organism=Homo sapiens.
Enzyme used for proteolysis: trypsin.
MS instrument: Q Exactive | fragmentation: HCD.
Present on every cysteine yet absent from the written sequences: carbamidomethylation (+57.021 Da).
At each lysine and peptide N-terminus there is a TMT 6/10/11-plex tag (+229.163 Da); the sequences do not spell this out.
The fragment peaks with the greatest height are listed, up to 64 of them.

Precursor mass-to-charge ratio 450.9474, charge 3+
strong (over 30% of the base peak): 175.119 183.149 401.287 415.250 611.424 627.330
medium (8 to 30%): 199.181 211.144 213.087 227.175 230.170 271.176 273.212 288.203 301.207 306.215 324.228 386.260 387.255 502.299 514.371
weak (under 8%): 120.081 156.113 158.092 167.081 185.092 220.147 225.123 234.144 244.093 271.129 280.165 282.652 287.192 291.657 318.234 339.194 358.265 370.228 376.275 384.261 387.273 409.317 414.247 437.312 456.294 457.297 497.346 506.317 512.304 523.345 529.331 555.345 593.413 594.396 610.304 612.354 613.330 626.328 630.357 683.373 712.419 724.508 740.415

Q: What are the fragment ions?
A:
175.119: y1 +R
288.203: y2 +I
401.287: y3 +L
514.371: y4 +I
611.424: y5 +P
306.215: y5^2+
724.508: y6 +L
301.207: b1 +A
415.250: b2 +N
512.304: b3 +P
627.330: b4 +D
740.415: b5 +L
158.092: y1-NH3
271.176: y2-NH3
384.261: y3-NH3
497.346: y4-NH3
594.396: y5-NH3
610.304: b4-NH3
273.212: a1
387.255: a2
712.419: a5
183.149: LP-CO internal
185.092: PD-CO internal
199.181: IL-CO internal
211.144: LP internal
213.087: PD internal
227.175: IL internal
324.228: LPI internal
437.312: LPIL internal
230.170: cleaved tag

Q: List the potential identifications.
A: ANPDLPILIR
Estimated probability: 99%

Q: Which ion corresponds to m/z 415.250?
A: The peak at m/z 415.250 comes from b2, that is, the first 2 residues (AN), charge 1+.

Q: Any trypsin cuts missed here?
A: Zero missed sites.